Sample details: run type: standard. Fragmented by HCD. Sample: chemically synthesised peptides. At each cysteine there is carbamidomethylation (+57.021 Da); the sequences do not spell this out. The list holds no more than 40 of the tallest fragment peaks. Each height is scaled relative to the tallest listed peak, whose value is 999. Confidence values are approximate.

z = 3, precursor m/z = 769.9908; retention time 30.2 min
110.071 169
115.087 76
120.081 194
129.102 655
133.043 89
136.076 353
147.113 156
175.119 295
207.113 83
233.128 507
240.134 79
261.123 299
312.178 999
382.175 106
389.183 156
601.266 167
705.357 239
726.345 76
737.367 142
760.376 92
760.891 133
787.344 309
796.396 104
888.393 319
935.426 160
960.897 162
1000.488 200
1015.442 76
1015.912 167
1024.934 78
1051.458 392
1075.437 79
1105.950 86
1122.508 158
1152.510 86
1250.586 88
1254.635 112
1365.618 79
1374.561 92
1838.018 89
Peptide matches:
1) PYQCSFCDKAYTWSSDHR 99%
Elemental formula: C100H138N28O32S2
Order taken from the database: C4-C7, S14-D16
Annotation: {"175.119": "y1+", "312.178": "y2+", "601.266": "y5+", "787.344": "y6+", "888.393": "y7+", "1051.458": "y8+", "1122.508": "y9+", "1250.586": "y10+", "1365.618": "y11+", "1105.950": "y17++", "261.123": "b2+", "389.183": "b3+", "1015.912": "y16-NH3++", "233.128": "a2+", "110.071": "imm(H)", "120.081": "imm(F)", "133.043": "imm(C(cam))", "136.076": "imm(Y)"}